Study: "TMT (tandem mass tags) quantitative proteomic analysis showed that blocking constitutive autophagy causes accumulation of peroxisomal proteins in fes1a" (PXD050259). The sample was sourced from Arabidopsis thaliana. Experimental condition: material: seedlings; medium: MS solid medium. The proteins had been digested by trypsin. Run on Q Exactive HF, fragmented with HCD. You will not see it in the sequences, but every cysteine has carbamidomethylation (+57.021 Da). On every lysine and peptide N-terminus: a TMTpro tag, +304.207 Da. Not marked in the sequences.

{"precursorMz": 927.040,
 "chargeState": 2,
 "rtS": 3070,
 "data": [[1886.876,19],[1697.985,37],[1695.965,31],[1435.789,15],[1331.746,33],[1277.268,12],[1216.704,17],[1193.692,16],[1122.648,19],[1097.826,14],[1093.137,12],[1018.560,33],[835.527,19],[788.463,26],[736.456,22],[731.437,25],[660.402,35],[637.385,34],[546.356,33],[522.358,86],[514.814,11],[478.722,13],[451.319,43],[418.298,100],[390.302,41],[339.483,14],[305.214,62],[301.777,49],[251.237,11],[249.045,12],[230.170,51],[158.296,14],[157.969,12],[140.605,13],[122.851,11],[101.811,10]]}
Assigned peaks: 305.214 = whole tag, 390.302 = a1, 418.298 = b1, 451.319 = y1, 522.358 = y2, 546.356 = b2, 637.385 = y3, 660.402 = b3, 731.437 = b4, 736.456 = y4, 788.463 = b5, 835.527 = y5, 1018.560 = b7, 1122.648 = y8, 1193.692 = y9, 1216.704 = b9, 1435.789 = y11
Hits:
- IQNAGTEVVDAK (firm)
PTMs: only the fixed ones
Molecular formula: C68[13C]14H139N17[15N]4O26
Calculated mass: 1852.0551 Da
Share of listed intensity explained: 62%
Precursor neutral mass: 1852.065 Da
Stretches of unproven order: T6-E7